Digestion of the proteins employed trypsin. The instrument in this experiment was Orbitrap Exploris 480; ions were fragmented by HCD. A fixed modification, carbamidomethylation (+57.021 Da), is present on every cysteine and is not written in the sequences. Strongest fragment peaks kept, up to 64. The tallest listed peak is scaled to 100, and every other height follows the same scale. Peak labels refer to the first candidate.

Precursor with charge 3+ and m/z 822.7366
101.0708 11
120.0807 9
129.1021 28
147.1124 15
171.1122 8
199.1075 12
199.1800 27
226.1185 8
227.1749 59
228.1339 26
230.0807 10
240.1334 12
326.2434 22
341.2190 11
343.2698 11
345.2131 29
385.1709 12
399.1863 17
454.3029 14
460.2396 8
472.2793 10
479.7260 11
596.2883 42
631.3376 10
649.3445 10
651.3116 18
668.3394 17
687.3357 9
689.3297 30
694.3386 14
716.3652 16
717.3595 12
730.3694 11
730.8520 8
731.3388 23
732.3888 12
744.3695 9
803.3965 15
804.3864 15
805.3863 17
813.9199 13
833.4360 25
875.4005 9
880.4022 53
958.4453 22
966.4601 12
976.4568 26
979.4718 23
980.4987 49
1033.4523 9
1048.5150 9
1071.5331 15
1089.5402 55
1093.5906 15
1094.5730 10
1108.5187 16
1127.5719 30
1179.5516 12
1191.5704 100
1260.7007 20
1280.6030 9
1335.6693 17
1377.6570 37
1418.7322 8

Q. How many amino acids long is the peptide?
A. Number of residues: 24.

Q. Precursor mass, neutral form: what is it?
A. 2465.188 Da, calculated as (m/z − 1.00728) × 3.

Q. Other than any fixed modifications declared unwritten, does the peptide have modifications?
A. None to report.

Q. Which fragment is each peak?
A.
147.1124,y1
345.2131,y3
460.2396,y4
694.3386,y6
880.4022,y8
979.4718,y9
1108.5187,y10
1179.5516,y11
1280.6030,y12
1377.6570,y13
689.3297,y13^2
875.4005,b9
976.4568,b10
1089.5402,b11
744.3695,b15^2
129.1021,y1-H2O
226.1185,b2-H2O
385.1709,b4-NH3
958.4453,b10-H2O
479.7260,b10-H2O^2
1071.5331,b11-H2O
399.1863,PTAE internal
120.0807,imm F

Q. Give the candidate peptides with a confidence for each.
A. KDGTEVSSATLPTAEVGESFDPTK
Est. probability: 0.99
Other candidates: none
Probable co-eluting peptide: LLVQPQYSPM[Oxidation]PVEK (2+), giving b2 227.1749, b3 326.2434, b4 454.3029, y4 472.2793, y6 716.3652, y7 803.3965, y8 966.4601, y10 1191.5704